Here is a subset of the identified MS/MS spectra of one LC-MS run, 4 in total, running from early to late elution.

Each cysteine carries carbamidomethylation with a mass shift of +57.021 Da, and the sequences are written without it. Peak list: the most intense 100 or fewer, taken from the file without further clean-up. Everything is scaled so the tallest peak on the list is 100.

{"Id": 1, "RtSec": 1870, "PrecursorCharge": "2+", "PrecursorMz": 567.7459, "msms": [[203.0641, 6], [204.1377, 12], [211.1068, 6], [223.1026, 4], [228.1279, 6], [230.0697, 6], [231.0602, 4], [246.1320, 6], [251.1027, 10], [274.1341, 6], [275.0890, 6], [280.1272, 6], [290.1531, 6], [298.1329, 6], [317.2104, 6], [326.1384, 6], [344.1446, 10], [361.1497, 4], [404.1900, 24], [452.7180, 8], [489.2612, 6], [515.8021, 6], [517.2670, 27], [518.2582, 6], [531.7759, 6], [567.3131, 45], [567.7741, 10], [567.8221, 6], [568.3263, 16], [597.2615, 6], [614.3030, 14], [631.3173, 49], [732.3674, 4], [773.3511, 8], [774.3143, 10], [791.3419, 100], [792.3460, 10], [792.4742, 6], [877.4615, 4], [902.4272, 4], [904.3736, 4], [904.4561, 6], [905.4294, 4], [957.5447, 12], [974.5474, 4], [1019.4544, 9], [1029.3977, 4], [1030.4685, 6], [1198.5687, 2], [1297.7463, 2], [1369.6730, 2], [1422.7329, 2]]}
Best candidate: DDLCNLNDR (99%)
Share of listed intensity explained: 48%; Bonds covered: 6 of 8; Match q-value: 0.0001
Peak identities: 791.3419: y6, 631.3173: y5, 517.2670: y4, 404.1900: y3, 774.3143: y6-NH3, 344.1446: b3, 792.3460: y6 iso1, 1019.4544: y8, 452.7180: y7++, 203.0641: a2, 326.1384: b3-H2O, 231.0602: b2

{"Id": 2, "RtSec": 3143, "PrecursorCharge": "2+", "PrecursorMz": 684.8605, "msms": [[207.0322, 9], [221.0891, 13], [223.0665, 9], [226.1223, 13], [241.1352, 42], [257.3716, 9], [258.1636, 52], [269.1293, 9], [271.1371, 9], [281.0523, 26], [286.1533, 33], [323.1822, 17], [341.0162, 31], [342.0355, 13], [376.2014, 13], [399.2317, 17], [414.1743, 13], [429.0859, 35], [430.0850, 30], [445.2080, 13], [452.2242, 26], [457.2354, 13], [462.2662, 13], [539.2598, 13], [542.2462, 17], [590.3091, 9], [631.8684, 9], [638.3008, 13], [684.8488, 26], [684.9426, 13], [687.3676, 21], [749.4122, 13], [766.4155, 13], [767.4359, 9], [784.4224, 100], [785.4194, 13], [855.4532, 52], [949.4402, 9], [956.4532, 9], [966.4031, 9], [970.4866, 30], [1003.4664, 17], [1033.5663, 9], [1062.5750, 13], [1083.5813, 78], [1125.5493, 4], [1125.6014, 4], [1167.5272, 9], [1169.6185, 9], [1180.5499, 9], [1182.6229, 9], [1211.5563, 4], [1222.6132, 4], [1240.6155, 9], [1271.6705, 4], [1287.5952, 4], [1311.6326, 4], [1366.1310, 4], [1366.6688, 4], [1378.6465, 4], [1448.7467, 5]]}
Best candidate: WVLDAPPQESVK (99%)
Share of listed intensity explained: 42%; Bonds covered: 8 of 11; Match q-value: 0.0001
Peak identities: 784.4224: y7, 1083.5813: y10, 855.4532: y8, 258.1636: a2, 286.1533: b2, 970.4866: y9, 687.3676: y6, 399.2317: b3, 785.4194: y7 iso1, 766.4155: y7-H2O, 590.3091: y5, 1182.6229: y11, 1222.6132: b11

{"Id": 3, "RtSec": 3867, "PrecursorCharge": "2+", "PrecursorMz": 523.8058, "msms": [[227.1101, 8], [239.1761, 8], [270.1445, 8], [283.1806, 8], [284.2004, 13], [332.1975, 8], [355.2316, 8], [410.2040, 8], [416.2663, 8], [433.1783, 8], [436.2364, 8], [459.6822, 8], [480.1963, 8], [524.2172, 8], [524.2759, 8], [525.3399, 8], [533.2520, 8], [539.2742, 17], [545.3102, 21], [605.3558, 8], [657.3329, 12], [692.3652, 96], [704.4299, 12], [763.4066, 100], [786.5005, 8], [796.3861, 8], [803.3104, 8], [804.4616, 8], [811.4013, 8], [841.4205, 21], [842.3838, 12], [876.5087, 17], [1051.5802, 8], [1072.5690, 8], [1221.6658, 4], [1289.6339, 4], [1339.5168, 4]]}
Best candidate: GLLAFEQLR (99%)
Share of listed intensity explained: 49%; Bonds covered: 5 of 8; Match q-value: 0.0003
Peak identities: 763.4066: y6, 692.3652: y5, 545.3102: y4, 876.5087: y7, 284.2004: b3, 355.2316: b4, 416.2663: y3

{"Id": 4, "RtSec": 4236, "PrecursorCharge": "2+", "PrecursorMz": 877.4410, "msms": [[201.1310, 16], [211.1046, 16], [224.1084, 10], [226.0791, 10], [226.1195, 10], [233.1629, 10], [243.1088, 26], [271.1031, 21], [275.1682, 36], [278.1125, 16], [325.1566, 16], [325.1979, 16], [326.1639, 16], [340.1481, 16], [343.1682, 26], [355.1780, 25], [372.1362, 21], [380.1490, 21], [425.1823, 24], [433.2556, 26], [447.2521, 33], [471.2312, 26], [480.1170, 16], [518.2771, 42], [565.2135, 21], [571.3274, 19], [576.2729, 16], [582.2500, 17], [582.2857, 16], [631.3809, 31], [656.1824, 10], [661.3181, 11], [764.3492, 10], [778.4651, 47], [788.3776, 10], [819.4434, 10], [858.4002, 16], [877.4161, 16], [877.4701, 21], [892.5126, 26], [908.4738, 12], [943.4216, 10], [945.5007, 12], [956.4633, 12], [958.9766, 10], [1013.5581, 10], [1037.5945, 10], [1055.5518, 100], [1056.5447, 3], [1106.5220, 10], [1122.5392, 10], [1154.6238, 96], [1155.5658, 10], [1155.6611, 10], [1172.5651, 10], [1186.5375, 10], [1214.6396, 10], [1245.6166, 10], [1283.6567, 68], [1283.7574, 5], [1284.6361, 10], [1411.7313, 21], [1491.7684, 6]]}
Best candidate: EVNQEVYNFLATAGAK (90%)
Share of listed intensity explained: 36%; Bonds covered: 7 of 15; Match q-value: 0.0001
Peak identities: 1055.5518: y10, 1154.6238: y11, 1283.6567: y12, 275.1682: y3, 447.2521: y5, 631.3809: y7, 425.1823: internal YNF, 1411.7313: y13, 582.2500: b5-H2O, 211.1046: b2-H2O, 325.1566: b3-H2O

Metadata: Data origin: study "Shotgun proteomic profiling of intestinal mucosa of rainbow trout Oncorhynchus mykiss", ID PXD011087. The sample material stems from Oncorhynchus mykiss. Posterior intestinal mucosa scraped, pooled from 3 fish, lysed in urea/thiourea/CHAPS buffer, FASP digestion with trypsin/Lys-C, iRT peptides spiked; microflow C18 LC on TripleTOF 5600+, information-dependent acquisition (Top-40) for library, SWATH for quantification. The sample: material: posterior intestinal mucosa; treatment: Yersinia ruckeri biotype 1 (CSF007-82) bath exposure; time: 3 days post exposure; extract: FASP tryptic digest. The proteins underwent trypsin digestion. The instrument in this experiment was TripleTOF 5600.